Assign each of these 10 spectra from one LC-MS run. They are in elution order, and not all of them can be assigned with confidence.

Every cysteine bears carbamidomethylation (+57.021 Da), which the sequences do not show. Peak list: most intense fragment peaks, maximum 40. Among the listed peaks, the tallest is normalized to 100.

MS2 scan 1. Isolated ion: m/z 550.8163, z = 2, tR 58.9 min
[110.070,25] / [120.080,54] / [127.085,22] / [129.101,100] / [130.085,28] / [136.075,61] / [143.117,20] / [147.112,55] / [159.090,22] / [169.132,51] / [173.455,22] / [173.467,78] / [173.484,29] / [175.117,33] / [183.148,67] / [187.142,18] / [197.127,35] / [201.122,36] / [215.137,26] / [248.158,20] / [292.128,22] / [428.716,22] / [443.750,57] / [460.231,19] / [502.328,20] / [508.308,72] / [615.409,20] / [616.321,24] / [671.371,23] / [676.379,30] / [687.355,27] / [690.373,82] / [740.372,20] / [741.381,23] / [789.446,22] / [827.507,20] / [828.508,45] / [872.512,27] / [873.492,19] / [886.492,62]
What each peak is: {"175.117": "y1", "187.142": "a2", "197.127": "b2-H2O", "215.137": "b2", "443.750": "y8^2+", "690.373": "y6", "789.446": "y7", "886.492": "y8"}
Shortlist:
- LTPVTDVLSR, probability 60%
- none of these, probability 40%
Observed mass: 1099.618 Da

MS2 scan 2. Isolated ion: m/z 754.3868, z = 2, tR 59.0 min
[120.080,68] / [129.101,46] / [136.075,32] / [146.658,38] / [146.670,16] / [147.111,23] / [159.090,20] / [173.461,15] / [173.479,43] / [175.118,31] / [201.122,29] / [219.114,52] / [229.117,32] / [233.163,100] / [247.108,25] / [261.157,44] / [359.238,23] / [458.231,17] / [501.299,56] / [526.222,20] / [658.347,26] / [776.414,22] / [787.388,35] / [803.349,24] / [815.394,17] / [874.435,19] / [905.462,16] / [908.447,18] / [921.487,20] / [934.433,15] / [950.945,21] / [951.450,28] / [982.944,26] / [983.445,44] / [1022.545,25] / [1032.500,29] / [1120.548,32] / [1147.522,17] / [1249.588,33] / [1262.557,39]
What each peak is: {"129.101": "y1-H2O", "147.111": "y1", "201.122": "a2", "229.117": "b2", "1022.545": "y9", "1147.522": "b10"}
Shortlist:
- LDEQTCSVITTLK, probability 45%
- none of these, probability 55%
Observed mass: 1506.759 Da

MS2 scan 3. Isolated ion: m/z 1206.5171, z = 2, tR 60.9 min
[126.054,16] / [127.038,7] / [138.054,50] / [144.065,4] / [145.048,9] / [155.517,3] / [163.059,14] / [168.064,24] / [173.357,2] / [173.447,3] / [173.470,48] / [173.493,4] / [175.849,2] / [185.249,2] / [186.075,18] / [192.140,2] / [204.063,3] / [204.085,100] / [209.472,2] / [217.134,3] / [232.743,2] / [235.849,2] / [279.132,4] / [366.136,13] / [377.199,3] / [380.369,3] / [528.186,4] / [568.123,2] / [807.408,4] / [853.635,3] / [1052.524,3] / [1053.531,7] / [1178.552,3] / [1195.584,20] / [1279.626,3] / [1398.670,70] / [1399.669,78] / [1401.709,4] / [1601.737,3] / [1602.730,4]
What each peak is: no ion series assigned
Shortlist: no reliable match
Observed mass: 2411.020 Da

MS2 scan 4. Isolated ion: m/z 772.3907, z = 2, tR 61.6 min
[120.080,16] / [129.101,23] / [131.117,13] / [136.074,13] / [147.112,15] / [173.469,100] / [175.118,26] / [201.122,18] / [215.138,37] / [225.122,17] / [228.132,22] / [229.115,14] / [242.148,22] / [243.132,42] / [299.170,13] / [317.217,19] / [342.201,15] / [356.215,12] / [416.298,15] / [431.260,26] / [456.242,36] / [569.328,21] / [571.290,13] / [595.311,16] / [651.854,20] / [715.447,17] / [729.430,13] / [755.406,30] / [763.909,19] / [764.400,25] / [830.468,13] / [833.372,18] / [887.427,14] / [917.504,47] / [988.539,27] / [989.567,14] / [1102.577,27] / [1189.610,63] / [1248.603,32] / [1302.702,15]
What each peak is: no ion series assigned
Shortlist: none found
Observed mass: 1542.767 Da

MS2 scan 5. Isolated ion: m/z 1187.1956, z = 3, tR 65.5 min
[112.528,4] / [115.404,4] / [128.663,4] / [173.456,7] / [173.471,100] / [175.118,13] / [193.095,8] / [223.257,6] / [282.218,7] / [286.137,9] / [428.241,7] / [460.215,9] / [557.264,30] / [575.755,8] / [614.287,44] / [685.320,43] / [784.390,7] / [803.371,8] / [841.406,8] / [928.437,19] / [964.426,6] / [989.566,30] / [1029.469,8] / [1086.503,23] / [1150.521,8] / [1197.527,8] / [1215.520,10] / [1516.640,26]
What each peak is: no ion series assigned
Shortlist: no peptide assigned
Observed mass: 3558.565 Da

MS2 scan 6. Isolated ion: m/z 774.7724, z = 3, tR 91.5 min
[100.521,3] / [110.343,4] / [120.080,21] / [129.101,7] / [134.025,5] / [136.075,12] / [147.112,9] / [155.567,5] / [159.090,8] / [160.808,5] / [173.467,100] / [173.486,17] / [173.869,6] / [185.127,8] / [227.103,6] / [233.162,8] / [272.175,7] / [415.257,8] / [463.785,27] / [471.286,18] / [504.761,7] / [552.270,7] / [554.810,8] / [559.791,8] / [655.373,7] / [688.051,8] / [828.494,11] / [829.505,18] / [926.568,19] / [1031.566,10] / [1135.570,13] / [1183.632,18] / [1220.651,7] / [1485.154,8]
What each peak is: no ion series assigned
Shortlist: no peptide assigned
Observed mass: 2321.295 Da

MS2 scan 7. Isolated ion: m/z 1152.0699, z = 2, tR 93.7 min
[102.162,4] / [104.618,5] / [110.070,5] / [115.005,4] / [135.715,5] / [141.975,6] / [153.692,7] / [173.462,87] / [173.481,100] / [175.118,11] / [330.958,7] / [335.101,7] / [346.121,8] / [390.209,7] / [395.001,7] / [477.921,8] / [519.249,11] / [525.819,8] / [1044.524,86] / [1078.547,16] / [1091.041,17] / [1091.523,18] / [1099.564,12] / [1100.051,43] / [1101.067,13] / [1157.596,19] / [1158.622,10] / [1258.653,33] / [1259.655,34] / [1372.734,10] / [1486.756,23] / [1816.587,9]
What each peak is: {"175.118": "y1", "346.121": "int SEE", "390.209": "y4", "519.249": "y5", "1044.524": "y10", "1157.596": "y11", "1258.653": "y12", "1259.655": "y12 M+1", "1486.756": "y14"}
Shortlist:
- GDSLSEEVDLTLPTDVIEGSAR, probability 90%
Modified residues: none; Monoisotopic mass: 2302.1176 Da; Backbone bonds with an ion: 7 of 21; Species: Labeo rohita; Observed mass: 2302.125 Da; Order not shown by the fragments: G1-V8, D9-L10, P13-I17, G19-A21

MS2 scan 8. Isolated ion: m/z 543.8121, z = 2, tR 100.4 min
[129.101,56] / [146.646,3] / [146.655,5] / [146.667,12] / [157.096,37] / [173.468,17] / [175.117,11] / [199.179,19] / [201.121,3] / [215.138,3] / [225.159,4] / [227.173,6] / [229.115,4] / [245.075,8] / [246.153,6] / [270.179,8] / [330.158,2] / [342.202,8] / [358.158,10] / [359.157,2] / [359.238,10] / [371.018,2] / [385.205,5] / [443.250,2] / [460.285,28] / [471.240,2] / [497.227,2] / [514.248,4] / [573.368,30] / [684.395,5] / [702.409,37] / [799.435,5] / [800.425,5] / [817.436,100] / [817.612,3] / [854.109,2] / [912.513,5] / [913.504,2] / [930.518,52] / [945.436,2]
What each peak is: {"129.101": "a2", "157.096": "b2", "175.117": "y1", "201.121": "int SL", "245.075": "int ED", "270.179": "b3", "342.202": "int VLE", "358.158": "int LED", "514.248": "b5", "573.368": "y5", "799.435": "y7-H2O", "817.436": "y7", "913.504": "y8-NH3", "930.518": "y8"}
Shortlist:
- GVLEDVVSLR, probability 35%
- GLVDEVVSLR, probability 5%
- none of these, probability 60%
Observed mass: 1085.610 Da

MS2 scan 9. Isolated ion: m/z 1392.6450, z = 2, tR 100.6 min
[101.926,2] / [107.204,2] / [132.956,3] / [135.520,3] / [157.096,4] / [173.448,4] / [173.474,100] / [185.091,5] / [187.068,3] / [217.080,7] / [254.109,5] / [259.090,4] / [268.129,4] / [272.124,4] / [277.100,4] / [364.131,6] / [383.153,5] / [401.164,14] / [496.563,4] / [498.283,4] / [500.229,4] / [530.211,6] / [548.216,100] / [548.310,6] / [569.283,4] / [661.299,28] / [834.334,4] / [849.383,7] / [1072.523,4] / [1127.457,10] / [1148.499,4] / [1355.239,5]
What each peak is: {"157.096": "int PS-CO", "185.091": "int PS", "187.068": "int EG", "217.080": "int SE", "259.090": "y2-H2O", "277.100": "y2", "364.131": "y3", "401.164": "int DPST", "500.229": "b5", "530.211": "y5-H2O", "548.216": "y5", "661.299": "y6"}
Shortlist:
- EAEGLPLMTENYYDPSTIVLPSSEE, probability 60%
- none of these, probability 40%
Observed mass: 2783.275 Da

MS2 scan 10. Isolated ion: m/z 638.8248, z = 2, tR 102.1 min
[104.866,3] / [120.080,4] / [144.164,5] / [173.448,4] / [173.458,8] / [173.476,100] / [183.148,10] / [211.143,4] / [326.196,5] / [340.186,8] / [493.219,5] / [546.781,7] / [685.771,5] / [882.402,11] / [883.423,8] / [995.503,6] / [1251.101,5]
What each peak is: {"120.080": "immonium F", "493.219": "y3", "546.781": "y8^2+", "882.402": "y6", "995.503": "y7"}
Shortlist:
- [Acetyl]-AAPLELFCWK, probability 85%
- none of these, probability 15%
Modified residues: acetylation on the N-terminus; Monoisotopic mass: 1275.6322 Da; Backbone bonds with an ion: 4 of 9; Species: Labeo rohita; Observed mass: 1275.635 Da; Order not shown by the fragments: A1-A2, E5-F7, C8-K10

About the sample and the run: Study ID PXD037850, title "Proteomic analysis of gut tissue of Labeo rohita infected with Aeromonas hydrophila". Organism of origin: Labeo rohita. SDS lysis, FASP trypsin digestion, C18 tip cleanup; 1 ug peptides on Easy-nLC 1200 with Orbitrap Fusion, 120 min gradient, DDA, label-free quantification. Experimental condition: material: intestine tissue; treatment: vehicle (PBS injection); time: 48 hours post infection. The digesting enzyme was trypsin. Instrument: Orbitrap Fusion; fragmentation: HCD.